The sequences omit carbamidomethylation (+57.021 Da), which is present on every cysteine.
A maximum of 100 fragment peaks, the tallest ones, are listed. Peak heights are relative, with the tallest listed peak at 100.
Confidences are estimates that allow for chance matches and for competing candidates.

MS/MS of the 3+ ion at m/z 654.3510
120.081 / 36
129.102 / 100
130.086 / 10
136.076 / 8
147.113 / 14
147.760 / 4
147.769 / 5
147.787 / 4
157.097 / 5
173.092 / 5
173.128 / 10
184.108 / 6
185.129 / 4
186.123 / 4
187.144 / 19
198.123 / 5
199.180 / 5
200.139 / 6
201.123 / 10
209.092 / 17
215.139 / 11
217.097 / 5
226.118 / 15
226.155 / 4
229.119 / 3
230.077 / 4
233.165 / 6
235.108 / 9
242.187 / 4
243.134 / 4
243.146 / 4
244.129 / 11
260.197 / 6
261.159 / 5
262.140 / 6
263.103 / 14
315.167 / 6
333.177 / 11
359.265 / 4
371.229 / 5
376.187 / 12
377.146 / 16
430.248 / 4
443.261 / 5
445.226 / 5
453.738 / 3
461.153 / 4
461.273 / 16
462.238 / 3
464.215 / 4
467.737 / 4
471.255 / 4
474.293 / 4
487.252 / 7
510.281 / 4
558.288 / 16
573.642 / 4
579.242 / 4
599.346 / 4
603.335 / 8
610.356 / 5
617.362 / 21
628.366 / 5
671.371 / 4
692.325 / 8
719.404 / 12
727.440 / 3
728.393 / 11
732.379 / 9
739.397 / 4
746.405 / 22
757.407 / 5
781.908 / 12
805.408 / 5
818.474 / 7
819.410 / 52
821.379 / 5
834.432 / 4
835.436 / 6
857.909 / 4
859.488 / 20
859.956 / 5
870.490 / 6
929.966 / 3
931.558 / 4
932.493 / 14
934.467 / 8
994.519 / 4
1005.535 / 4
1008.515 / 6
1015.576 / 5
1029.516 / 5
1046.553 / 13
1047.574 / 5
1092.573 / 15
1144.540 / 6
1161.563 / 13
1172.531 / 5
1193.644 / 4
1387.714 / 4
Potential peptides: none found
Precursor neutral mass: 1960.031 Da

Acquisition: The sample was sourced from Borreliella burgdorferi.